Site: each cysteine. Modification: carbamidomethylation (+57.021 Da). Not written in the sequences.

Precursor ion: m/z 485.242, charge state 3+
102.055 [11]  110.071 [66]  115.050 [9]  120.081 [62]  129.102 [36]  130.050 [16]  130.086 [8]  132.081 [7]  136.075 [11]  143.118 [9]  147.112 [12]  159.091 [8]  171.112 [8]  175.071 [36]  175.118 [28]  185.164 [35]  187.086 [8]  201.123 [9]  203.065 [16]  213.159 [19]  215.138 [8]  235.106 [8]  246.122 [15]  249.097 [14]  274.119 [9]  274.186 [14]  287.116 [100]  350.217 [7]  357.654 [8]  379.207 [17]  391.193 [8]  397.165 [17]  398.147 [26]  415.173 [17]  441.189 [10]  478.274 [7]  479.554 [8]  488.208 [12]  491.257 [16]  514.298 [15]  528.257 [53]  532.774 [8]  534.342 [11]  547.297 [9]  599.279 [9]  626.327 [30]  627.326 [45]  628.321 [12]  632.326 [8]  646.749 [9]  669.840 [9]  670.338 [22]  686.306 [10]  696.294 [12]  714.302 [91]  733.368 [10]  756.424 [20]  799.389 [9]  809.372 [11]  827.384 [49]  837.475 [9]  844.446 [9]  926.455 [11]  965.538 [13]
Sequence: DSERPEIVLQHM, near certain
Monoisotopic mass: 1452.7031 Da; Intensity explained: 58%; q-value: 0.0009; Peptide ends: one end was not made by the enzyme
Fragment assignments:
287.116 y2+
415.173 y3+
528.257 y4+
627.326 y5+
626.327 y10++
669.840 y11++
203.065 b2+
488.208 b4+
714.302 b6+
357.654 b6++
827.384 b7+
926.455 b8+
397.165 y3-H2O+
398.147 y3-NH3+
696.294 b6-H2O+
809.372 b7-H2O+
175.071 a2+
686.306 a6+
799.389 a7+
185.164 int(IV-CO)
213.159 int(IV)
379.207 int(LQH)
478.274 int(VLQH)
102.055 immonium E
110.071 immonium H

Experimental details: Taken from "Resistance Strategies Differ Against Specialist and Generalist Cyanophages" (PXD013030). Conditions of this sample: organism: Synechococcus; treatment: cyanophage infection. Cleavage enzyme: trypsin. Recorded with HCD fragmentation (instrument: Q Exactive).